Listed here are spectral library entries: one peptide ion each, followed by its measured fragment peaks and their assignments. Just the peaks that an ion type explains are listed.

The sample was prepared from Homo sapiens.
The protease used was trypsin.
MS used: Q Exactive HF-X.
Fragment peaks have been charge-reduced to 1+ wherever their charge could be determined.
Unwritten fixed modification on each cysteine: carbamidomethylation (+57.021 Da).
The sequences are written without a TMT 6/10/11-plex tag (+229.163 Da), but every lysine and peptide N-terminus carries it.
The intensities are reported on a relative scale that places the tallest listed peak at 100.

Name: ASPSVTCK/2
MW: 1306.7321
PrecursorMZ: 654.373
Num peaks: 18
230.171 91 whole tag
273.213 17 a1
301.208 28 b1
360.245 14 a2
376.277 18 y1
388.240 30 b2
536.308 13 y2
544.331 4 a4
572.326 7 b4
637.357 20 y3
643.400 7 a5
671.392 12 b5
736.425 5 y4
772.443 5 b6
823.458 5 y5
920.510 24 y6
1007.543 11 y7
1307.744 100 precursor
Estimated confidence: almost certain, 99%

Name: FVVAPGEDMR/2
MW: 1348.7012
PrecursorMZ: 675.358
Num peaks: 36
102.055 2 E immonium
104.053 5 M immonium
112.087 4 R-NH3 immonium
120.081 4 F immonium
155.082 4 int. PG
157.109 1 y1-H2O
158.093 8 y1-NH3
169.097 1 int. AP
175.119 28 y1
230.171 59 whole tag
284.125 5 int. PGE
289.134 9 y2-NH3
302.099 2 int. GED
306.160 100 y2
349.244 14 a1
377.239 34 b1
399.152 13 int. PGED
404.160 2 y3-NH3
421.187 5 y3
448.313 10 a2
476.308 31 b2
530.192 2 int. PGEDM
547.382 3 a3
575.377 28 b3
618.419 2 a4
646.414 23 b4
687.278 6 y6-NH3
704.305 8 y6
758.316 2 y7-NH3
775.343 6 y7
800.489 1 b6
874.411 8 y8
929.532 1 b7
973.480 7 y9
1044.560 5 b8
1349.710 15 precursor
Estimated confidence: almost certain, 99%

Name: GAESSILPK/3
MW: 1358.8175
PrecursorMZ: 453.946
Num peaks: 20
102.055 5 E immonium
230.171 49 whole tag
237.168 26 y2++
287.194 3 b1
330.234 2 a2
358.230 11 b2
376.276 61 y1
459.277 3 a3
473.329 100 y2
487.272 12 b3
546.309 3 a4
556.293 6 b4-H2O
574.305 20 b4
586.413 4 y3
633.341 21 a5
643.326 33 b5-H2O
661.337 64 b5
746.426 13 a6
756.411 4 b6-H2O
774.421 13 b6
Estimated confidence: almost certain, 99%